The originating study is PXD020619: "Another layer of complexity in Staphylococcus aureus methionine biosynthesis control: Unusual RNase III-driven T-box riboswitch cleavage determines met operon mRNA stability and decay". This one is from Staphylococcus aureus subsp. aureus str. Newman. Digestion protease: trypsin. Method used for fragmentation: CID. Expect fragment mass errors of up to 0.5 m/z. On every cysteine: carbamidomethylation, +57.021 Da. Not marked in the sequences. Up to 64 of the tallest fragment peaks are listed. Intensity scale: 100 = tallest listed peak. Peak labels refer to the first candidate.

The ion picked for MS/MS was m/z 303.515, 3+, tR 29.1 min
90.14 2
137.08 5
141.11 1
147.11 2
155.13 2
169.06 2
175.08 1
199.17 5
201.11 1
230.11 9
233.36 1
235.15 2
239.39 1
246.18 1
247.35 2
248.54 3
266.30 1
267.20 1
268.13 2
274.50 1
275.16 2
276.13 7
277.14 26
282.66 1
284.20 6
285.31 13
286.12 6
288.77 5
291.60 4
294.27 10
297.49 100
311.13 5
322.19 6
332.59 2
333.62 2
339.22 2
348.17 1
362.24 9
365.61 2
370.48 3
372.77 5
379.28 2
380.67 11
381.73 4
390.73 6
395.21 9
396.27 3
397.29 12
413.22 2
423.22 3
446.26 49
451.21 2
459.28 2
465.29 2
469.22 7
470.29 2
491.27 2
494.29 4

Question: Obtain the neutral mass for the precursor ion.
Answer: Evaluating 3 × (m/z − 1.00728) gives 907.523 Da.

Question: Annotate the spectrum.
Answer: 147.11 -> y1 +K; 284.20 -> y2 +H; 397.29 -> y3 +I; 277.14 -> y5++ +GV; 362.24 -> y7++ +GL; 390.73 -> y8++ +G; 395.21 -> b5-H2O; 297.49 -> parent-H2O+++; 396.27 -> b5-H2O isotope

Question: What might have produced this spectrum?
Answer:
1. QGGLGVIHK	firm

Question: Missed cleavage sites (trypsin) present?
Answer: No, none.

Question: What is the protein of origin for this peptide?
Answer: Inosine-5'-monophosphate dehydrogenase (guaB, P65169), residues 66 to 74.

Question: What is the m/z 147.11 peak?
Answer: Assignment for m/z 147.11: y1, i.e. the last residue (K), charge 1+.

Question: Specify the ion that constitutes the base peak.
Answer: The ion observed at m/z 297.49 is parent-H2O+++. It represents the whole peptide after loss of water.